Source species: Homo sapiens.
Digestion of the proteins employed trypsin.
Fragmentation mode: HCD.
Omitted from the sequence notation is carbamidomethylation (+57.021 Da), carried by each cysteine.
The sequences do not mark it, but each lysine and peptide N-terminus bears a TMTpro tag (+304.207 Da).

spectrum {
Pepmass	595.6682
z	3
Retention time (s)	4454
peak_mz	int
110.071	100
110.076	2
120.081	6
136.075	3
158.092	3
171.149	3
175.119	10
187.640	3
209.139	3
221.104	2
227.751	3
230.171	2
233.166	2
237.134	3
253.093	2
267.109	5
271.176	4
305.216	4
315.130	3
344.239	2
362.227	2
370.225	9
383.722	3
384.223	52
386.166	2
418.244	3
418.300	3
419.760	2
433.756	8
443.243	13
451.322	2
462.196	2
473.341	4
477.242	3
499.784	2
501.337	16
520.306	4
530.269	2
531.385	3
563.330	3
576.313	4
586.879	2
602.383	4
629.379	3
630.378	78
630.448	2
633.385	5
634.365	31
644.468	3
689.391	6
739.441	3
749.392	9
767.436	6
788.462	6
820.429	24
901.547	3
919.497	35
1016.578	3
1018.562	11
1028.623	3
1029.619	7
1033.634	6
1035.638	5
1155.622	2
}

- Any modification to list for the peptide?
  No modifications to list.

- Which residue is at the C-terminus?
  That is arginine (R).

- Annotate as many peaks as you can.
  y1 = 175.12, y5 = 563.33, y6 = 634.37, y7 = 749.39, y8 = 820.43, y9 = 919.50, y10 = 1018.56, y11 = 1155.62, b2 = 501.34, b3 = 630.38, b4 = 767.44, b4^2+ = 384.22, b5^2+ = 433.76, y1-NH3 = 158.09, y2-NH3 = 271.18, y3-NH3 = 418.24, a2 = 473.34, a3 = 602.38, a4 = 739.44, int(HV-CO) = 209.14, int(HV) = 237.13, int(EH) = 267.11, int(ADAG) = 315.13, imm(H) = 110.07, imm(F) = 120.08, tag ion = 305.22

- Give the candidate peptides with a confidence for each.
  PVEHVVADAGAFLR
Certainty: 0.99

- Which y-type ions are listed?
  y1, y5, y6, y7, y8, y9, y10 and y11.

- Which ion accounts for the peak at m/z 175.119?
  m/z 175.119 is labelled y1, which refers to the last residue (R), charge 1+.